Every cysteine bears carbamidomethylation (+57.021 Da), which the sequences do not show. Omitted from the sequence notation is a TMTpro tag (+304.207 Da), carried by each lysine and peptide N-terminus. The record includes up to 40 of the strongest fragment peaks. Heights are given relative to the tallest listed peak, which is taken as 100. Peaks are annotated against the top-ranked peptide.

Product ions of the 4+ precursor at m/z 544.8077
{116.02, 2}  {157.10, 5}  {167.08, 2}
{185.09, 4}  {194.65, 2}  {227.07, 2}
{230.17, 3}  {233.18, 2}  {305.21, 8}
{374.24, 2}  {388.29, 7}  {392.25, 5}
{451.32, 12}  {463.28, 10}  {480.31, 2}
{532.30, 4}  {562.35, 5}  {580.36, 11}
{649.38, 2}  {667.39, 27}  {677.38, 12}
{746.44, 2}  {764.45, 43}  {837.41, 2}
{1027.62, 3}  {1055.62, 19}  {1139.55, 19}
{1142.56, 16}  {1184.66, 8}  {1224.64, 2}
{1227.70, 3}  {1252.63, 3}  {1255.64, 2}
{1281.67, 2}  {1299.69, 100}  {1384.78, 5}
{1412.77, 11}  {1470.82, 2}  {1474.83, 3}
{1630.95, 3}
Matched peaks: 451.32 -> y_1 +K | 580.36 -> y_2 +E | 667.39 -> y_3 +S | 764.45 -> y_4 +P | 392.25 -> b_1 +S | 463.28 -> b_2 +A | 1055.62 -> b_4 +CK | 1184.66 -> b_5 +E | 1299.69 -> b_6 +D | 1412.77 -> b_7 +I | 562.35 -> y_2-18 | 649.38 -> y_3-18 | 746.44 -> y_4-18 | 1281.67 -> b_6-18 | 1027.62 -> a_4 | 1384.78 -> a_7 | 157.10 -> PS-28 internal | 167.08 -> PS-18 internal | 185.09 -> PS internal | 677.38 -> KED internal | 837.41 -> CKED internal | 305.21 -> tag ion
Interpretation: SACKEDIPSEK, almost certain, 99%
PTMs: only the fixed ones | Theoretical neutral mass: 2175.2027 Da | Share of listed intensity explained: 79% | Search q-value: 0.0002 | Precursor neutral mass: 2175.202 Da | Order not fixed by the main ion series: C3-K4

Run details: The sample under study is from Rattus norvegicus. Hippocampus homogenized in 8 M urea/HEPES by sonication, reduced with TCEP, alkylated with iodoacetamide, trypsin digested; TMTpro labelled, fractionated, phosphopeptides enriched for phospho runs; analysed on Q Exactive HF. Sample conditions: material: hippocampus; time: aged (70 weeks old at start); tmt mix: ethanol gavage and water gavage rats; fraction: 1. Enzymatic digestion was performed using trypsin. Data acquired on Q Exactive HF.